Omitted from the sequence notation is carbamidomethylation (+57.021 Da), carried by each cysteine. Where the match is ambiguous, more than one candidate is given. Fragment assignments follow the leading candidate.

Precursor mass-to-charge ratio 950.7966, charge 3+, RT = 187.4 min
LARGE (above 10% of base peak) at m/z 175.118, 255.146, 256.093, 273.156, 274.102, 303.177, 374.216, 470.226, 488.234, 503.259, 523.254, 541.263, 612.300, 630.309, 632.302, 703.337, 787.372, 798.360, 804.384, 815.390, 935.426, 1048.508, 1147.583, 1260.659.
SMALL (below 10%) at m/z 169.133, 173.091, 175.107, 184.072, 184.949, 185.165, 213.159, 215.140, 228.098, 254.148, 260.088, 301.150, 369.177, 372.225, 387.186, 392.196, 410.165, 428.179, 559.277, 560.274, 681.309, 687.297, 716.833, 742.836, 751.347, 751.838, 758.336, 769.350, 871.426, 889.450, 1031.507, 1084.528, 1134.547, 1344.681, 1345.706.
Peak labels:
175.118: y1 +R
303.177: y2 +Q
374.216: y3 +A
503.259: y4 +E
632.302: y5 +E
703.337: y6 +A
804.384: y7 +T
935.426: y8 +M
1048.508: y9 +L
1147.583: y10 +V
1260.659: y11 +L
274.102: b3 +DGT
387.186: b4 +I
488.234: b5 +T
559.277: b6 +A
630.309: b7 +A
815.390: b9 +NA
256.093: b3-18
369.177: b4-18
470.226: b5-18
541.263: b6-18
612.300: b7-18
798.360: b9-17
1084.528: b12-18
173.091: internal TA
185.165: internal LV-28
213.159: internal LV
215.140: internal TI
260.088: internal SDG
What it could be: {"DGTITAANASSISDGASALVLMTAEEAQR": 0.99}
Modifications: none; Elemental formula: C116H196N34O47S; Calculated mass: 2849.3713 Da; Error: -1.2 ppm; Explained intensity: 78%; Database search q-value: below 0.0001; Protein: Probable acyl-CoA thiolase (PA3925, G3XD40); Species: Pseudomonas aeruginosa; Order not shown by the fragments: D1-T3, N8-A9, S10-A18

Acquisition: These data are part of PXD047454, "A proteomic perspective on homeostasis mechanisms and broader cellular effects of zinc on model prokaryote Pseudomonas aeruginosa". The sample is from Pseudomonas aeruginosa PAO1. Recorded for this sample: material: cells; medium: M9 minimal medium; time: 16 h (mid-log phase). Protease for the digest: trypsin. The mass spectrometer used for acquisition was Q Exactive.